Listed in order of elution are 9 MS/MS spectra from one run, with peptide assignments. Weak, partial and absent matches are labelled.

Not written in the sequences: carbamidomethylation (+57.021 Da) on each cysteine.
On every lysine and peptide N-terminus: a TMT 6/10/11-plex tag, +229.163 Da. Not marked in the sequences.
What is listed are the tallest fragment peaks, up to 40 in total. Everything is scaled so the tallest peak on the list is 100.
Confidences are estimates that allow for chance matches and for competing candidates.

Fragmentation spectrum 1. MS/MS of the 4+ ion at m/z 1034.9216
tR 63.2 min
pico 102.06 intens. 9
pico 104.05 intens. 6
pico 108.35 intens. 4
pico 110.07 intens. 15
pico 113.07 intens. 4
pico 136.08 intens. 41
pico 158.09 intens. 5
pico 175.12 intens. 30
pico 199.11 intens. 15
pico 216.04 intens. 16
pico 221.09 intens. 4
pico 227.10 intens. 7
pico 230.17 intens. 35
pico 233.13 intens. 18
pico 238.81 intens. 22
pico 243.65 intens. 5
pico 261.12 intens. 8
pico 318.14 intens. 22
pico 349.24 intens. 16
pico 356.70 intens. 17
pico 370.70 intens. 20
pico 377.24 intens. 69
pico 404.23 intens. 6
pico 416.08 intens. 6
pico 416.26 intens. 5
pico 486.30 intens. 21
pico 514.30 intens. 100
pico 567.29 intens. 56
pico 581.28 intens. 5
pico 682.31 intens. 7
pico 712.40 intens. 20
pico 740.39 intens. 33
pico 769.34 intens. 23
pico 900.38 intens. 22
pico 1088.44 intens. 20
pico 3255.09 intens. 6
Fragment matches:
y1: 175.12
y4: 404.23
y5: 567.29
y6: 682.31
y7: 769.34
y8: 900.38
y10: 1088.44
b1: 377.24
b2: 514.30
b4: 740.39
b4²⁺: 370.70
y1-NH3: 158.09
a1: 349.24
a2: 486.30
a4: 712.40
internal PE-CO: 199.11
internal YG: 221.09
internal PE: 227.10
internal PY-CO: 233.13
internal PY: 261.12
internal PYG: 318.14
internal DY[Phospho]G: 416.08
Imm-E: 102.06
Imm-M: 104.05
Imm-H: 110.07
Imm-Y: 136.08
Imm-Y(ph): 216.04
whole tag: 230.17
Likeliest peptide: FHPEPYGLEDDQRS[Phospho]M[Oxidation]GYDDLDY[Phospho]GMMSDYGTAR
Posterior probability: 0.20
Next best: FHPEPYGLEDDQRSM[Oxidation]GY[Phospho]DDLDY[Phospho]GMMSDYGTAR (0.15); FHPEPYGLEDDQRS[Phospho]M[Oxidation]GY[Phospho]DDLDYGMMSDYGTAR (0.15); FHPEPY[Phospho]GLEDDQRS[Phospho]M[Oxidation]GYDDLDYGMMSDYGTAR (0.15)
Same sequence; the site is what is uncertain.

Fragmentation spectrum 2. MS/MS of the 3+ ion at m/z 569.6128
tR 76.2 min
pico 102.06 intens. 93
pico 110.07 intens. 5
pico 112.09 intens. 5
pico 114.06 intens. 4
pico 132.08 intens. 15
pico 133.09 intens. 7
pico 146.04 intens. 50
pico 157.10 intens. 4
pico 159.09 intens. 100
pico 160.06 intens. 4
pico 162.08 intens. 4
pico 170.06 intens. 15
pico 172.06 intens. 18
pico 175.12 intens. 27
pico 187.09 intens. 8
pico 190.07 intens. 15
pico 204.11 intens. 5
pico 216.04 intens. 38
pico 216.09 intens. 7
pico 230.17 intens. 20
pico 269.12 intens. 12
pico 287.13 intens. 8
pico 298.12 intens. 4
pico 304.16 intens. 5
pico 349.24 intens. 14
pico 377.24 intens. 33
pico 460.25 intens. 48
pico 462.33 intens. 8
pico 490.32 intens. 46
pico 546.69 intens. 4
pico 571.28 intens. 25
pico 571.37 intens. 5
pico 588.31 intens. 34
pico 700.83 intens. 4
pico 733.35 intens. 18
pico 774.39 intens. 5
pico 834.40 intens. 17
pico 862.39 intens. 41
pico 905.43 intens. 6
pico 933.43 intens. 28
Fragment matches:
y1: 175.12
y2: 304.16
y4: 460.25
y5: 588.31
y6: 774.39
b1: 377.24
b2: 490.32
b3: 733.35
b4: 862.39
b5: 933.43
y2-NH3: 287.13
y5-NH3: 571.28
a1: 349.24
a2: 462.33
a4: 834.40
a5: 905.43
internal GV: 157.10
Imm-E: 102.06
Imm-R-NH3: 112.09
Imm-W: 159.09
Imm-Y(ph): 216.04
whole tag: 230.17
Likeliest peptide: FIY[Phospho]EAWQGVER
Posterior probability: 0.99
Next best: none
Mods: phosphorylation on Y3
Stretches of unproven order: G8-V9

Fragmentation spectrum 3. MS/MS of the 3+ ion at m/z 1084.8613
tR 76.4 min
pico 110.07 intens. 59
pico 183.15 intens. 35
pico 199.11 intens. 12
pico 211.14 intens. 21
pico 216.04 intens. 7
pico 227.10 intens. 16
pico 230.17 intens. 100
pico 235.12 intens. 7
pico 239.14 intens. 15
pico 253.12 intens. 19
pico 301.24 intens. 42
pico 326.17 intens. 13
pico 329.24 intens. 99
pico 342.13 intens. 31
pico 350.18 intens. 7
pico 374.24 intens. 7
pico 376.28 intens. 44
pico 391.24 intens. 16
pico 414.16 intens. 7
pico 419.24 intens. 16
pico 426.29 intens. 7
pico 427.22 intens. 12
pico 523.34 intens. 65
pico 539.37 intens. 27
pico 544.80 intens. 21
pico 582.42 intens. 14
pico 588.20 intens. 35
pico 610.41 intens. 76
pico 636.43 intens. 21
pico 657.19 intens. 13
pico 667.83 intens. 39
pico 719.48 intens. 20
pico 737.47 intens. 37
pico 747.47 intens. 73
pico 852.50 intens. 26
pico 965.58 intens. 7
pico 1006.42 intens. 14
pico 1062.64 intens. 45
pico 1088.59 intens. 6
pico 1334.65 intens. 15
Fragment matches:
y1: 376.28
y2: 523.34
y3: 636.43
y4: 737.47
y5: 852.50
y6: 965.58
y7: 1062.64
b1: 329.24
b2: 426.29
b3: 539.37
b4: 610.41
b5: 747.47
b5²⁺: 374.24
b8: 1088.59
b8²⁺: 544.80
b10: 1334.65
b10²⁺: 667.83
a1: 301.24
a4: 582.42
a5: 719.48
internal PL-CO: 183.15
internal PE-CO: 199.11
internal PL: 211.14
internal PE: 227.10
internal HP: 235.12
internal PID: 326.17
internal PED: 342.13
internal PSDN: 414.16
internal PLAH: 419.24
internal PIDT: 427.22
internal PEDMD: 588.20
internal PSDNY[Phospho]: 657.19
Imm-H: 110.07
Imm-Y(ph): 216.04
whole tag: 230.17
Likeliest peptide: VPLAHPEDMDPSDNY[Phospho]AEPIDTIFK
Posterior probability: 0.80
Next best: VPLAHPEDMDPS[Phospho]DNYAEPIDTIFK (0.15)
Same sequence; the site is what is uncertain.

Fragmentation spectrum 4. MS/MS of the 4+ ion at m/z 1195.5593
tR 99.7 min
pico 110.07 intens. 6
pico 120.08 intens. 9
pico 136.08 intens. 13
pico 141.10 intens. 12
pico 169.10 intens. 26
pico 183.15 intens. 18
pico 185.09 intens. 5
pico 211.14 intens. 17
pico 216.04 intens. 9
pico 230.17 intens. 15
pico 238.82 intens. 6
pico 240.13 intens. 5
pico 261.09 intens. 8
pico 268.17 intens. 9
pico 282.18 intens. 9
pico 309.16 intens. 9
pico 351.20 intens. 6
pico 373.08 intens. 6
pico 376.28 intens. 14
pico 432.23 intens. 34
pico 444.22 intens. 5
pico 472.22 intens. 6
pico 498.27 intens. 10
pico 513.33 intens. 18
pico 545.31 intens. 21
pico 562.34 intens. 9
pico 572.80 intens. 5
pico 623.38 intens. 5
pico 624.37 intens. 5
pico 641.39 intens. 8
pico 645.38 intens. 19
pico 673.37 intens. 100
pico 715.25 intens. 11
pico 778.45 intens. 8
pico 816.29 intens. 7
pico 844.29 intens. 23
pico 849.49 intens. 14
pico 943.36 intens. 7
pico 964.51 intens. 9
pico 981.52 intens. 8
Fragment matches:
y1: 376.28
y2: 513.33
y3: 641.39
y4: 778.45
y5: 849.49
y6: 964.51
b2: 432.23
b3: 545.31
b4: 673.37
b7: 981.52
y3-H2O: 623.38
y3-NH3: 624.37
a4: 645.38
internal AP-CO: 141.10
internal AP: 169.10
internal PL-CO: 183.15
internal PL: 211.14
internal APA: 240.13
internal ME: 261.09
internal PAV: 268.17
internal PLA: 282.18
internal PPN: 309.16
internal Y[Phospho]E: 373.08
internal PPNY: 472.22
internal PPNYY[Phospho]: 715.25
internal PPNYY[Phospho]E: 844.29
Imm-H: 110.07
Imm-F: 120.08
Imm-Y: 136.08
Imm-Y(ph): 216.04
whole tag: 230.17
Likeliest peptide: SDLQPPNYY[Phospho]EVMEFDPLAPAVTTEAIY[Phospho]EEIDAHQHK
Posterior probability: 0.35
Next best: SDLQPPNYYEVMEFDPLAPAVT[Phospho]TEAIY[Phospho]EEIDAHQHK (0.10); SDLQPPNYYEVMEFDPLAPAVTT[Phospho]EAIY[Phospho]EEIDAHQHK (0.10); SDLQPPNYY[Phospho]EVMEFDPLAPAVT[Phospho]TEAIYEEIDAHQHK (0.05)
Same sequence; the site is what is uncertain.

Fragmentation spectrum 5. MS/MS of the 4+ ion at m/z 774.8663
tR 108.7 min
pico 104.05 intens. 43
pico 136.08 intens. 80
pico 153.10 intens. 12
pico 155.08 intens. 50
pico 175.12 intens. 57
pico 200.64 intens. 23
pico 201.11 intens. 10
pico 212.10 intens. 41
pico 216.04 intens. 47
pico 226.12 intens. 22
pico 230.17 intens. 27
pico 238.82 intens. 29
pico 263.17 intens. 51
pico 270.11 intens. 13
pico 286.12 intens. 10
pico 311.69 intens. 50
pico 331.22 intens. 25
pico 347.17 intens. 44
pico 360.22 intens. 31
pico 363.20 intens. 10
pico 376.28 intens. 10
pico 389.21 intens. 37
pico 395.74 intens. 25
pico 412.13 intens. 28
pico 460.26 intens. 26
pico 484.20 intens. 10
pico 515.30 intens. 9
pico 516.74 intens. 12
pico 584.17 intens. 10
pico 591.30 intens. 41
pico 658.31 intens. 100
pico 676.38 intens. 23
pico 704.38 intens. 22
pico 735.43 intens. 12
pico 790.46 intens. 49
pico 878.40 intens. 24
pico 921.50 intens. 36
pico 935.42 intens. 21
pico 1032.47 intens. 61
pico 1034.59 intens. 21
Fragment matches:
y1: 175.12
y3: 389.21
y6: 658.31
y8: 878.40
y9: 935.42
y10: 1032.47
y10²⁺: 516.74
b1: 331.22
b6: 790.46
b7: 921.50
b8: 1034.59
internal GP: 155.08
internal PGG: 212.10
internal GPA: 226.12
internal PGD: 270.11
internal PMG: 286.12
internal PPPA: 363.20
internal PAY[Phospho]: 412.13
internal PPPPA: 460.26
internal PGDVD: 484.20
internal PPPPAM: 591.30
Imm-M: 104.05
Imm-Y: 136.08
Imm-Y(ph): 216.04
whole tag: 230.17
Likeliest peptide: TPPPPAMIPMGPAY[Phospho]NGYPGGYPGDVDR
Posterior probability: 0.50
Next best: TPPPPAMIPMGPAYNGY[Phospho]PGGYPGDVDR (0.40)
Same sequence; the site is what is uncertain.

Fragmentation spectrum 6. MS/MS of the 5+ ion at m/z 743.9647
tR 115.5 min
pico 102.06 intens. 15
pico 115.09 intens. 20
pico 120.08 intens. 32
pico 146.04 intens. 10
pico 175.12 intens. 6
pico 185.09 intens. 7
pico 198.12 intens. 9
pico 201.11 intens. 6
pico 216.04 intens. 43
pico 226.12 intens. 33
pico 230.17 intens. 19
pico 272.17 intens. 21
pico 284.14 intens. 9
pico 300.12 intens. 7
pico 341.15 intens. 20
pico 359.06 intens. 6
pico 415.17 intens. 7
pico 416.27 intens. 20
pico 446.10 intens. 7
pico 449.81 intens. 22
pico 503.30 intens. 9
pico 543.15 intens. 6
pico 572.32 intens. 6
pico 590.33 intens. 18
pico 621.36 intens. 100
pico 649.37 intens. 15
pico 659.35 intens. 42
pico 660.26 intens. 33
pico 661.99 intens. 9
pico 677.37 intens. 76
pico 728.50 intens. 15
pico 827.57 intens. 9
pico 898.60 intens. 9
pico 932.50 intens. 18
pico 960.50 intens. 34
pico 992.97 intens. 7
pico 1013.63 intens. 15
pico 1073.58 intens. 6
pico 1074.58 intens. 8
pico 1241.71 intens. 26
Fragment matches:
y1: 175.12
y2: 272.17
y4: 728.50
y5: 827.57
y6: 898.60
y6²⁺: 449.81
y7: 1013.63
y9: 1241.71
y9²⁺: 621.36
y15³⁺: 661.99
b2: 416.27
b3: 503.30
b4: 590.33
b5: 677.37
b7: 960.50
b8: 1073.58
b4-H2O: 572.32
b5-H2O: 659.35
a5: 649.37
a7: 932.50
internal SP: 185.09
internal PQ-CO: 198.12
internal PQ: 226.12
internal PW: 284.14
internal DPS: 300.12
internal PQD: 341.15
internal DY[Phospho]: 359.06
internal PMDA: 415.17
internal SDY[Phospho]: 446.10
internal PSDY[Phospho]: 543.15
internal PQDGFD: 660.26
Imm-E: 102.06
Imm-F: 120.08
Imm-Y(ph): 216.04
whole tag: 230.17
Likeliest peptide: SVSSSPWLPQDGFDPSDY[Phospho]AEPMDAVVKPR
Posterior probability: 0.70
Next best: SVSSSPWLPQDGFDPS[Phospho]DYAEPMDAVVKPR (0.25)
Same sequence; the site is what is uncertain.

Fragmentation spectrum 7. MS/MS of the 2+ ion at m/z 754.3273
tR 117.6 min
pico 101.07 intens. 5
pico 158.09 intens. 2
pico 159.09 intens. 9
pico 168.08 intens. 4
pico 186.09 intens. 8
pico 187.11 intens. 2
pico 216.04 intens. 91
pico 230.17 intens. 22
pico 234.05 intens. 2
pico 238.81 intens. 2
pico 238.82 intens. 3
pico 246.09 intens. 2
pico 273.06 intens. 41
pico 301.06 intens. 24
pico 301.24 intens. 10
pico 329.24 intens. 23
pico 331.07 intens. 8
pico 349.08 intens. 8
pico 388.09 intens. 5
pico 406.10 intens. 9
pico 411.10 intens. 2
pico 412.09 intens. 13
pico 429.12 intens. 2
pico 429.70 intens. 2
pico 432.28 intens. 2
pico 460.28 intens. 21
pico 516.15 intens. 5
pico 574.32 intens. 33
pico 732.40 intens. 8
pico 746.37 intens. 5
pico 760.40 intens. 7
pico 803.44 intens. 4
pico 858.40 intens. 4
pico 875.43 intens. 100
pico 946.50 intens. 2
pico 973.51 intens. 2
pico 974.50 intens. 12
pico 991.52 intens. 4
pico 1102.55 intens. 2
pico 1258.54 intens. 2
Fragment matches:
y2: 349.08
y3: 406.10
b1: 329.24
b2: 460.28
b3: 574.32
b4: 760.40
b5: 875.43
b6: 974.50
b7: 1102.55
y2-H2O: 331.07
y3-H2O: 388.09
y4-H2O: 516.15
b5-NH3: 858.40
a1: 301.24
a2: 432.28
a4: 732.40
a6: 946.50
internal QG-CO: 158.09
internal QG: 186.09
internal MN: 246.09
internal GY[Phospho]-CO: 273.06
internal GY[Phospho]: 301.06
internal QGY[Phospho]: 429.12
Imm-Q: 101.07
Imm-W: 159.09
Imm-Y(ph): 216.04
whole tag: 230.17
Likeliest peptide: VMNWDVQGY[Phospho]S
Posterior probability: 0.99
Next best: none
Mods: phosphorylation on Y9
Stretches of unproven order: Y9-S10

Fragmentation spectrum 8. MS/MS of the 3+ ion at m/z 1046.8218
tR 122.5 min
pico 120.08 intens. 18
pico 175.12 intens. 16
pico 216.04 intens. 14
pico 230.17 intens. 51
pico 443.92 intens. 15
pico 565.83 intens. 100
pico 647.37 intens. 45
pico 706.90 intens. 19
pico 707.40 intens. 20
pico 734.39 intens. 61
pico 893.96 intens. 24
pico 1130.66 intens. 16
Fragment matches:
y1: 175.12
y6: 734.39
b5: 1130.66
b5²⁺: 565.83
b6²⁺: 647.37
Imm-F: 120.08
Imm-Y(ph): 216.04
whole tag: 230.17
Likeliest peptide: WKLEDYFETDSSY[Phospho]SDANNFIR
Posterior probability: 0.30
Next best: WKLEDYFETDS[Phospho]SYSDANNFIR (0.10); WKLEDYFET[Phospho]DSSYSDANNFIR (0.05); WKLEDYFETDSS[Phospho]YSDANNFIR (0.05)
Same sequence; the site is what is uncertain.

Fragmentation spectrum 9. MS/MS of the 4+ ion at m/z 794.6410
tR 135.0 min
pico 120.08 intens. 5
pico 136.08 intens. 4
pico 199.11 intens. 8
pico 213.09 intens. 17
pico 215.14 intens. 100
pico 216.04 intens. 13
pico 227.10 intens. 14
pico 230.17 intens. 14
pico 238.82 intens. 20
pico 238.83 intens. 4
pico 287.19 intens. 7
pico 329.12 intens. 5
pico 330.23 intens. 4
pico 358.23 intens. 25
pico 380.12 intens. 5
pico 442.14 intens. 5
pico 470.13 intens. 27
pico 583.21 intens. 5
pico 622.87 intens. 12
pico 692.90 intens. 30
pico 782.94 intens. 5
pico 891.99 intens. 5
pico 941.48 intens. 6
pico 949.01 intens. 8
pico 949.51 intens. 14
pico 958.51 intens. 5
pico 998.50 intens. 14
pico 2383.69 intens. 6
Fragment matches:
y2: 215.14
b1: 287.19
b2: 358.23
b8²⁺: 622.87
b10-H3PO4²⁺: 692.90
b14-H3PO4²⁺: 891.99
b15-H3PO4²⁺: 949.01
a2: 330.23
internal PT: 199.11
internal PE: 227.10
internal T[Phospho]PT: 380.12
internal PEY[Phospho]: 470.13
internal PEY[Phospho]L: 583.21
Imm-F: 120.08
Imm-Y: 136.08
Imm-Y(ph): 216.04
whole tag: 230.17
b15-H3PO4²⁺ iso1: 949.51
Likeliest peptide: GAPPSTFKGT[Phospho]PTAENPEY[Phospho]LGLDVPV
Posterior probability: 0.80
Next best: none

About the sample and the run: Sample organism: Homo sapiens. Sample details: material: epithelial cells; health: HER2-positive breast cancer; extract: phosphotyrosine immunoprecipitation and IMAC phosphopeptide enrichment. Proteins were digested with trypsin. MS/MS on Q Exactive, fragmentation by HCD.